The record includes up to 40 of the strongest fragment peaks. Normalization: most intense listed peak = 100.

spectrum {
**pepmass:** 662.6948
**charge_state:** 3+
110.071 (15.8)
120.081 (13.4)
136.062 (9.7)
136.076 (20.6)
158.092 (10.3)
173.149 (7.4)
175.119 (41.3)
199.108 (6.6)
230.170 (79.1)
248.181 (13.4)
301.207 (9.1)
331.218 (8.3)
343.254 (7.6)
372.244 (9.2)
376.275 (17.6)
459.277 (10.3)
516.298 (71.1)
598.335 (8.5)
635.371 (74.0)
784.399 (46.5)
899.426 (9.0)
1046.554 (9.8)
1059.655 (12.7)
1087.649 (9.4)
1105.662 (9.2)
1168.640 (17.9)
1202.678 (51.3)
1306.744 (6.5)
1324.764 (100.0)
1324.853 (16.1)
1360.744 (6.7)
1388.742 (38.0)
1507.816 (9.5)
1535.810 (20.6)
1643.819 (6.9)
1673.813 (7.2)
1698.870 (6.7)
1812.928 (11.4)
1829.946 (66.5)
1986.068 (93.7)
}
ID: [TMT6plex]-IK[TMT6plex]SGNEN[Deamidated]GEFYLR [0.99]
Modifications: a TMT 6/10/11-plex tag on the N-terminus, a TMT 6/10/11-plex tag on K2 and deamidation on N7
Error: +0.1 ppm
Intensity explained: 50%
Bond coverage: 7 of 12
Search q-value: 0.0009
Protein's organism: Homo sapiens
Observed mass: 1985.063 Da
Order taken from the database: K2-E6, G8-E9
Fragment ions: 175.119 (y1 +R) | 598.335 (y4 +FYL) | 784.399 (y6 +GE) | 899.426 (y7 +N[Deamidated]) | 1643.819 (y12) | 343.254 (b1 +[TMT6plex]-I) | 1087.649 (b6) | 1202.678 (b7 +N[Deamidated]) | 1388.742 (b9 +GE) | 1535.810 (b10 +F) | 1698.870 (b11 +Y) | 158.092 (y1-NH3) | 1059.655 (a6) | 1360.744 (a9) | 1507.816 (a10) | 1986.068 (prec) | 120.081 (Imm-F) | 136.076 (Imm-Y) | 230.170 (tag ion)

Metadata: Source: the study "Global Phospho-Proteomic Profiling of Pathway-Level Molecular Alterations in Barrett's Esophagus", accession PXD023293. The sample was obtained from Homo sapiens. Sample details: material: esophageal biopsy; multiplexed: Barrett's esophagus, paired adjacent normal and non-Barrett's control biopsies. The digesting enzyme was trypsin. Mass spectrometer used: Q Exactive HF-X. Fragment peaks have been charge-reduced to 1+ wherever their charge could be determined.